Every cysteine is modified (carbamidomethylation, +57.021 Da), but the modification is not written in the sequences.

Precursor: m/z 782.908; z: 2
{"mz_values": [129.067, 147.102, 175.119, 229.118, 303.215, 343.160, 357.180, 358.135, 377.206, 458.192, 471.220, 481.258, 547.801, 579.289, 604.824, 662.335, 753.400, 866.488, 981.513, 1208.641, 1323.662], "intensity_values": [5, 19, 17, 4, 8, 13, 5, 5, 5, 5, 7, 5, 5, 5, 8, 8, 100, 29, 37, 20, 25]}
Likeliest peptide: GALDGGLDIPHSEKR, 65%; else GALDGGIDIPHSEKR, 35%
Observed mass: 1563.801 Da
Explained peaks, taking the likeliest candidate: 129.07: b_2 | 175.12: y_1 | 229.12: internal-LD | 303.22: y_2 | 343.16: internal-LDGG | 357.18: b_4 | 471.22: b_6 | 547.80: y_9^2 | 579.29: internal-PHSEK | 604.82: y_11^2 | 662.34: y_12^2 | 753.40: y_6 | 866.49: y_7 | 981.51: y_8 | 1208.64: y_11 | 1323.66: y_12

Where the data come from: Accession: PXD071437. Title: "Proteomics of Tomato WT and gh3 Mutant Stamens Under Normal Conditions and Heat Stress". The sample originates from Solanum lycopersicum. Recorded for this sample: strain: Micro-Tom; material: stamens from 10 mm floral buds. The enzyme used for digestion was trypsin. The mass spectrometer was Q Exactive.